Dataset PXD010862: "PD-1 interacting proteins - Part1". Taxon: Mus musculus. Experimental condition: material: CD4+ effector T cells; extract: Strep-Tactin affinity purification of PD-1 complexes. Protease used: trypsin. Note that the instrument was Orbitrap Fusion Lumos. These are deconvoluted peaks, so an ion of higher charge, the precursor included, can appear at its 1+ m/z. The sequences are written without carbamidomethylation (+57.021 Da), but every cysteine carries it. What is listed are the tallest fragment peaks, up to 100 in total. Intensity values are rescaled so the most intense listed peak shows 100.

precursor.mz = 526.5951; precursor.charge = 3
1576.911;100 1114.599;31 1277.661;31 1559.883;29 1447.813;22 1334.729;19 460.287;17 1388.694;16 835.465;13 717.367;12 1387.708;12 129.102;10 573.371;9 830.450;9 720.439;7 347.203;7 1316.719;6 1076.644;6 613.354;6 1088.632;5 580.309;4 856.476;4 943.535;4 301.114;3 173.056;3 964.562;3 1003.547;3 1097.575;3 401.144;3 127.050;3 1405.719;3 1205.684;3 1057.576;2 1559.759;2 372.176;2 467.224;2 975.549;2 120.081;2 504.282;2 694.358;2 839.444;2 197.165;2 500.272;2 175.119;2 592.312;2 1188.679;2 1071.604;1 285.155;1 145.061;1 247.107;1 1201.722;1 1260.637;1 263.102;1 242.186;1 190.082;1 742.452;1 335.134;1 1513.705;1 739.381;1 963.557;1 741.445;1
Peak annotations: 175.119: y1 +R, 467.224: y3 +YE, 580.309: y4 +L, 717.367: y5 +H, 830.450: y6 +L, 943.535: y7 +I, 1057.576: y8 +N, 1114.599: y9 +G, 1277.661: y10 +Y, 1405.719: y11 +Q, 173.056: b2 +GD, 301.114: b3 +Q, 1097.575: y9-NH3, 1260.637: y10-NH3, 1387.708: y11-H2O, 1388.694: y11-NH3, 694.358: y11-H2O++, 145.061: a2, 285.155: internal-GNI, 335.134: internal-YGN
Best candidate: GDQYGNILHLYER
Probability: 99%
Modified residues: none | Formula: C70H104N20O22 | Precursor mass error: +0.0 ppm | Bond coverage: 10 of 12 | Peptide ends: one end was not made by the enzyme | Order taken from the database: G1-D2, Y11-E12